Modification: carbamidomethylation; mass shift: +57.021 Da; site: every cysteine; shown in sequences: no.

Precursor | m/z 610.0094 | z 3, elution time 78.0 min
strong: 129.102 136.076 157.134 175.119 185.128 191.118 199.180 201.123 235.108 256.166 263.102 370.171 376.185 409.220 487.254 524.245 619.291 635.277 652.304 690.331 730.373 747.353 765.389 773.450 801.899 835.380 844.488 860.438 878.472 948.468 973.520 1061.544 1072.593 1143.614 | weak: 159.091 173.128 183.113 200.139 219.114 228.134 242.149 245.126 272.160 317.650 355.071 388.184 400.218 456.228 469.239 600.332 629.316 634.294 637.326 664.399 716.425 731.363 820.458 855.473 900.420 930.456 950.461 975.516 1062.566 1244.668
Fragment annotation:
| m/z | ion |
|---|---|
| 747.353 | y7 |
| 185.128 | b2 |
| 860.438 | y8 |
| 973.520 | y9 |
| 157.134 | a2 |
| 256.166 | b3 |
| 175.119 | y1 |
| 1072.593 | y10 |
| 690.331 | y6 |
| 619.291 | y5 |
| 136.076 | imm. Y |
| 1143.614 | y11 |
| 456.228 | y4 |
| 1244.668 | y12 |
| 272.160 | internal-ALS |
| 242.149 | internal-LGA |
First choice: LAALSGATAVILGAYGSHR (confidence 99%)
PTMs: none; Molecular formula: C81H134N24O24; Error: +3.3 ppm; Intensity explained: 39%; Cleavages seen: 12 of 18; Species: Nasonia vitripennis; Neutral mass: 1827.006 Da
Probable second peptide in the scan: AFTKEEELLLQDFSR, charge 3, m/z 609.32; its peaks: b2 219.114, y3 409.220, y4 524.245, y5 652.304, y6 765.389, b7 835.380, y7 878.472, b8 948.468, b9 1061.544

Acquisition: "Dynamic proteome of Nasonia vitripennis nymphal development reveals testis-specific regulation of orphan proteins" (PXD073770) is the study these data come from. The biological source of the sample is Nasonia vitripennis. The proteins had been digested by trypsin. The peptides were measured on Q Exactive HF.